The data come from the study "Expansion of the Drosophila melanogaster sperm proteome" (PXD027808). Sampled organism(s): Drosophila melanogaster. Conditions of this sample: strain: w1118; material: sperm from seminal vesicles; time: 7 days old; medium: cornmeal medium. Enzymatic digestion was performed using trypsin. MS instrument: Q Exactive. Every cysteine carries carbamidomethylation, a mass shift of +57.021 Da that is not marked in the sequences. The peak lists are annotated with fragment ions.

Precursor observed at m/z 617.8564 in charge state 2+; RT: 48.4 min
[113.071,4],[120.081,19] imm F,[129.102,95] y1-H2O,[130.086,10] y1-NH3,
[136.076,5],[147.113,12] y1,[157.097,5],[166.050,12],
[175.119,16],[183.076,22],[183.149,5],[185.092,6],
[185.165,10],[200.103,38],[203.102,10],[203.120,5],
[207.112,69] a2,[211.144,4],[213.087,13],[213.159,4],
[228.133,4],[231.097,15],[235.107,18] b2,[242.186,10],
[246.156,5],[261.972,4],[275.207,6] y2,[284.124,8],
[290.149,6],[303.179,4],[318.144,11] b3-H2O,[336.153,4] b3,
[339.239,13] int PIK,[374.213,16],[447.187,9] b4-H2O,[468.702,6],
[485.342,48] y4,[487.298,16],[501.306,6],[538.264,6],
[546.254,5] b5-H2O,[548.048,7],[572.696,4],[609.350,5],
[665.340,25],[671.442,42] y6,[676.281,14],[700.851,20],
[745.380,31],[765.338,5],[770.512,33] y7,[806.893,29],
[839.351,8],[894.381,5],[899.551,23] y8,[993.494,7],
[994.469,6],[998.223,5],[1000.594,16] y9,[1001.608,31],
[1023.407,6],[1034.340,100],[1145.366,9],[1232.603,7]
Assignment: SFTEVSVPIKK, near certain
Molecular formula: C57H95N13O17; Mass error: +1.1 ppm; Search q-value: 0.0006; Species: Drosophila melanogaster; Observed mass: 1233.698 Da